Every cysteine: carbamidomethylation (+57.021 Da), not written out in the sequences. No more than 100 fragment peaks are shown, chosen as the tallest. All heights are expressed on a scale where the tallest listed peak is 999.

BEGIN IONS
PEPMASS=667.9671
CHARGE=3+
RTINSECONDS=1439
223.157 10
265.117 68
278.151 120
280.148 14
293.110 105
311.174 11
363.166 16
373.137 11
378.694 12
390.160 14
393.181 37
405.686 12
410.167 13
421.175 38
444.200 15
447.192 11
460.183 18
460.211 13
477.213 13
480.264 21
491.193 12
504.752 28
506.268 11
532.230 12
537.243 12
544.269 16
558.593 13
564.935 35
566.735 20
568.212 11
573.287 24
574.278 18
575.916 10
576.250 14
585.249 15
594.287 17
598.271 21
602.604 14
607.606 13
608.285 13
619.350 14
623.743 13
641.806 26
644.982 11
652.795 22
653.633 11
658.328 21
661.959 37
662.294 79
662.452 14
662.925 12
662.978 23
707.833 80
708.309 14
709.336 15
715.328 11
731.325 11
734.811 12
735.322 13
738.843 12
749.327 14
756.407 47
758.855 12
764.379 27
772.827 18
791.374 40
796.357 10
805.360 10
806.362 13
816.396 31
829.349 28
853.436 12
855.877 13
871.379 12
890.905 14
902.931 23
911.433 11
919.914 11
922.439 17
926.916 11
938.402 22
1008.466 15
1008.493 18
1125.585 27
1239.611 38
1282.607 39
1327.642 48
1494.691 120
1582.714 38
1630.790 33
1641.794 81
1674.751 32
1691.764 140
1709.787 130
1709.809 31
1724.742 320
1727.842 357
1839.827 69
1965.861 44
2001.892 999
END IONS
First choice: YEQSPDHHHDHLIDMK (prob. 99%)
Mods: none
Calculated mass: 2000.8799 Da
Share of listed intensity explained: 58%
Taxon: Caulobacter vibrioides
Neutral mass: 2000.879 Da
Peak annotations:
m/z 265.117: a2
m/z 278.151: y2
m/z 293.110: b2
m/z 393.181: y3
m/z 421.175: b3
m/z 504.752: y8(2+)
m/z 506.268: y4
m/z 573.287: y9(2+)
m/z 619.350: y5
m/z 623.743: b10(2+)
m/z 641.806: y10(2+)
m/z 661.959: parent-18(3+)
m/z 662.294: parent-17(3+)
m/z 738.843: y12-18(2+)
m/z 756.407: y6
m/z 791.374: y13(2+)
m/z 796.357: b13-18(2+)
m/z 805.360: b13(2+)
m/z 853.436: y7-18
m/z 919.914: y15(2+)
m/z 1008.493: y8
m/z 1282.607: y10
m/z 1494.691: y12
m/z 1691.764: y14-18
m/z 1709.787: y14
m/z 1724.742: b14
m/z 2001.892: parent

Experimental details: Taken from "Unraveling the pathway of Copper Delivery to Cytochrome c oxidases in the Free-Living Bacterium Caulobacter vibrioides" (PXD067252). In terms of species, the sample is from Caulobacter vibrioides NA1000. Sample conditions: strain: NA1000; material: whole cells. Proteins were proteolysed with trypsin. Acquisition was done on timsTOF Pro.